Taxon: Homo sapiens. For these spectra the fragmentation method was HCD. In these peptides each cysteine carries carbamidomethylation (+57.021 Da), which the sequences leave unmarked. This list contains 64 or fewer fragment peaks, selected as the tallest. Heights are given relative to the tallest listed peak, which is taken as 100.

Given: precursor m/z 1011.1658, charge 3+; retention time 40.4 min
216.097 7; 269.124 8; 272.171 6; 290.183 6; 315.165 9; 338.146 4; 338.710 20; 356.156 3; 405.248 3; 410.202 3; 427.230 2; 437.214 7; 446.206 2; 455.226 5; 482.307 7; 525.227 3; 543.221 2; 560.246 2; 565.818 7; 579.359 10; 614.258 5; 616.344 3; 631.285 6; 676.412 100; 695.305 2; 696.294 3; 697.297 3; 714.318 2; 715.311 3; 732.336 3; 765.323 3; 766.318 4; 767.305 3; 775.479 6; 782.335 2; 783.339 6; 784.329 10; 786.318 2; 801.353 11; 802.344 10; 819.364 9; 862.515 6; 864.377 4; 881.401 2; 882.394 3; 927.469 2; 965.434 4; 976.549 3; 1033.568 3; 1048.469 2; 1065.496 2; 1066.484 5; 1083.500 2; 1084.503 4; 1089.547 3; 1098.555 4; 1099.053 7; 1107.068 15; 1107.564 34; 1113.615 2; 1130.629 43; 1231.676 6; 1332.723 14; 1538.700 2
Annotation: 676.412 (y6+), 1130.629 (y11+), 1107.564 (y23++ iso1), 338.710 (y6++), 1107.068 (y23++), 1332.723 (y13+), 801.353 (b8-H2O+), 579.359 (y5+), 802.344 (b8-NH3+), 315.165 (b3+), 819.364 (b8+), 269.124 (internal PGN), 482.307 (y4+), 1099.053 (y23-NH3++ iso1), 216.097 (b2+), 565.818 (y11++), 272.171 (y2+), 775.479 (y7+), 1231.676 (y12+), 290.183 (y5++), 631.285 (b6+), 862.515 (y8+), 614.258 (b6-NH3+), 455.226 (internal PGNSV), 1084.503 (b11+), 1098.555 (y23-NH3++), 732.336 (b7+), 405.248 (internal PPPL), 715.311 (b7-NH3+), 616.344 (y12++), 1033.568 (y10+), 356.156 (internal PGNS), 976.549 (y9+), 410.202 (internal PPAGS), 543.221 (b5-NH3+), 714.318 (b7-H2O+), 446.206 (b4+), 560.246 (b5+)
Interpretation: TNVMNATSPPAGSNGNSVTTPGNSVPPPLPR
Match probability: 0.99
Modified residues: none; Calculated mass: 3030.4829 Da; Error: -2.4 ppm; Explained intensity: 82%; Species: Homo sapiens